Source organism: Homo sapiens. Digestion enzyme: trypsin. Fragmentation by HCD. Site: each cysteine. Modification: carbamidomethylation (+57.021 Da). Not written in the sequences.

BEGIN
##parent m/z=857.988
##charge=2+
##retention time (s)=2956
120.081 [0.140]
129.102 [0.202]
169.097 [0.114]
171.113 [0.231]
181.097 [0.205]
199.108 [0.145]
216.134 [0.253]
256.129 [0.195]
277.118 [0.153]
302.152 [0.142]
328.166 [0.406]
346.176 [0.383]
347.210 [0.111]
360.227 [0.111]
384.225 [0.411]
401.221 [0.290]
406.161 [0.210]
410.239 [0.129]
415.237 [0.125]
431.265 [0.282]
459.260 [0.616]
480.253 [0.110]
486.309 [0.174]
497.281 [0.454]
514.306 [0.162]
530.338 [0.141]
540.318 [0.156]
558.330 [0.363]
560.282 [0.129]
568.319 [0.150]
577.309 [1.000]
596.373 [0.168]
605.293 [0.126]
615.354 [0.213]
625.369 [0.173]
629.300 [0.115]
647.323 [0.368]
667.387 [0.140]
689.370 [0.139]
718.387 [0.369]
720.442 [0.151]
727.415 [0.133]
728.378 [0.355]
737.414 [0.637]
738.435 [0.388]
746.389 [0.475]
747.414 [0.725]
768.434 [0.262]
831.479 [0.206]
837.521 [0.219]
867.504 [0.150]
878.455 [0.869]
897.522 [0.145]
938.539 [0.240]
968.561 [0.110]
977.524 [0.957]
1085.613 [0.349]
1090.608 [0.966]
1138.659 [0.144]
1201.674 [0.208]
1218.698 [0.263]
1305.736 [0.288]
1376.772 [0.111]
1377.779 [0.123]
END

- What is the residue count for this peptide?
  The peptide has 17 residues.

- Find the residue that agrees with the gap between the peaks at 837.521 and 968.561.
  A gap of 131.040 fits methionine (M), residue mass 131.040.

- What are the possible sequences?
  LGAPASKLVMGIPTFGR
Reliability: secure

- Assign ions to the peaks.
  {"120.081": "imm. F", "169.097": "int AP", "171.113": "b2", "181.097": "int PT-H2O", "199.108": "int PT", "216.134": "int SK", "256.129": "int PAS", "302.152": "int MGI", "328.166": "int PTF-H2O", "346.176": "int PTF", "384.225": "int PASK", "401.221": "int LVMG", "410.239": "b5", "459.260": "int IPTF", "480.253": "y4", "560.282": "y5-NH3", "577.309": "y5", "596.373": "int PASKLV", "625.369": "b7", "720.442": "b8-H2O", "737.414": "y14 2+", "747.414": "y7", "837.521": "b9", "878.455": "y8", "968.561": "b10", "977.524": "y9", "1090.608": "y10", "1138.659": "b12", "1201.674": "y11-NH3", "1218.698": "y11", "1305.736": "y12", "1376.772": "y13", "1377.779": "y13 13C"}

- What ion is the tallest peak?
  The ion observed at m/z 577.309 is y5. It represents the last 5 residues (PTFGR), charge 1+.